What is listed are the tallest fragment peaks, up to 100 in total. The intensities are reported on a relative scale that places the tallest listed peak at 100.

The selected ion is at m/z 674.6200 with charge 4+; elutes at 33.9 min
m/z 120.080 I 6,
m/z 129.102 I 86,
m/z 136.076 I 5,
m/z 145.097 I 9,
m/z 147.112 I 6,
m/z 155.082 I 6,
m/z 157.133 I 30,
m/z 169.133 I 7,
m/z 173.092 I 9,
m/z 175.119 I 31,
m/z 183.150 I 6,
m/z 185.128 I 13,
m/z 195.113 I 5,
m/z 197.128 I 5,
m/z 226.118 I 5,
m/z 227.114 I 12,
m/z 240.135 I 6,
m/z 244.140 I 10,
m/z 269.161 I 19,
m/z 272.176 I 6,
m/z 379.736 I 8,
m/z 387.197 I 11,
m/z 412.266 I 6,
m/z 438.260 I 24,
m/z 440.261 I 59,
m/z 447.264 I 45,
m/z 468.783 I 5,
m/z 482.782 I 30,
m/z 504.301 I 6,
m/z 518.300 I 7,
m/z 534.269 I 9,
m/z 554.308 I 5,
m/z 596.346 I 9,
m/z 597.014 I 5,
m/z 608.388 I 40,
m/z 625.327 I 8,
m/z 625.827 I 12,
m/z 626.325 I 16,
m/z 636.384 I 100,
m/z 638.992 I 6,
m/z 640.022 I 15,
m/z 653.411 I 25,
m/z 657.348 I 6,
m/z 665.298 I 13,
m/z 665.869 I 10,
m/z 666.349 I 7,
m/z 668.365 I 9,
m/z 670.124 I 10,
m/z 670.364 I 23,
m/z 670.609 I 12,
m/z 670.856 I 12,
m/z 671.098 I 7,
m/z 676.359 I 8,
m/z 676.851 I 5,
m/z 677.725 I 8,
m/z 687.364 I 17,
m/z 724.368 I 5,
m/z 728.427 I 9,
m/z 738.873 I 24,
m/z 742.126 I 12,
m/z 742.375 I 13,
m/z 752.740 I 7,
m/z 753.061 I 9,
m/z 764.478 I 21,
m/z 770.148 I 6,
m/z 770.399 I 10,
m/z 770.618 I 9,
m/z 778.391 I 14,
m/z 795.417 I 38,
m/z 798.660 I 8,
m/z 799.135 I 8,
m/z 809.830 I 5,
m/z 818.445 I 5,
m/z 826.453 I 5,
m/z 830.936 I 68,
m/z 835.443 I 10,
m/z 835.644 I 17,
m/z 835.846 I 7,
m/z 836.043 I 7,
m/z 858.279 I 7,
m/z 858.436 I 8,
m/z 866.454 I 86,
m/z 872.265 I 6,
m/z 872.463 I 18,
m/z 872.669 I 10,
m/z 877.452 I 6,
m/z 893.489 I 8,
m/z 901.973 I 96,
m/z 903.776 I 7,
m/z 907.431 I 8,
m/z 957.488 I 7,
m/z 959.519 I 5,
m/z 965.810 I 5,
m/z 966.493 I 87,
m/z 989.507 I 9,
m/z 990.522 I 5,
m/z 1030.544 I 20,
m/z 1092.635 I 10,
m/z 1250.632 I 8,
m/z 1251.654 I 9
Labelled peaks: 175.119 -> y(1), 387.197 -> y(3), 534.269 -> y(4), 778.391 -> y(6), 907.431 -> y(7), 657.348 -> y(10)++, 738.873 -> y(11)++, 795.417 -> y(12)++, 830.936 -> y(13)++, 866.454 -> y(14)++, 901.973 -> y(15)++, 966.493 -> y(16)++, 1030.544 -> y(17)++, 687.364 -> y(17)+++, 752.740 -> y(19)+++, 244.140 -> b(2), 440.261 -> b(4), 269.161 -> b(5)++, 636.384 -> b(6), 764.478 -> b(7), 447.264 -> b(8)++, 482.782 -> b(9)++, 518.300 -> b(10)++, 597.014 -> b(16)+++, 640.022 -> b(17)+++, 677.725 -> b(18)+++, 957.488 -> y(16)-H2O++, 227.114 -> b(2)-NH3, 438.260 -> b(8)-H2O++, 412.266 -> a(4), 608.388 -> a(6), 670.364 -> precursor-NH3++++, 157.133 -> internal AL-CO, 169.133 -> internal PV-CO, 185.128 -> internal AL, 197.128 -> internal PV, 120.080 -> F immonium, 136.076 -> Y immonium, 670.609 -> precursor-NH3++++ M+1, 670.856 -> precursor-NH3++++ M+2
Assignment: SRPVPVKEAAALYRLHELMFPDR
Conf.: 99%
Elemental formula: C122H195N35O32S
Error: +3.0 ppm
Explained intensity: 64%
Cleavages seen: 17 of 22
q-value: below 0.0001
Source protein: Tetratricopeptide repeat protein (Amuc_0543, B2UP11)
Taxon: Akkermansia muciniphila
Order not shown by the fragments: S1-R2, P3-V4, R14-H16, P21-D22

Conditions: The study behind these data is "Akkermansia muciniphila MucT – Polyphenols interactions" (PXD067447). Biological source: Akkermansia muciniphila ATCC BAA-835. Conditions of this sample: strain: MucT (ATCC BAA-835); material: cells; medium: basal medium; treatment: vehicle control; time: 21 h. The digesting enzyme was trypsin. Instrument: Orbitrap Exploris 480; fragmentation: HCD.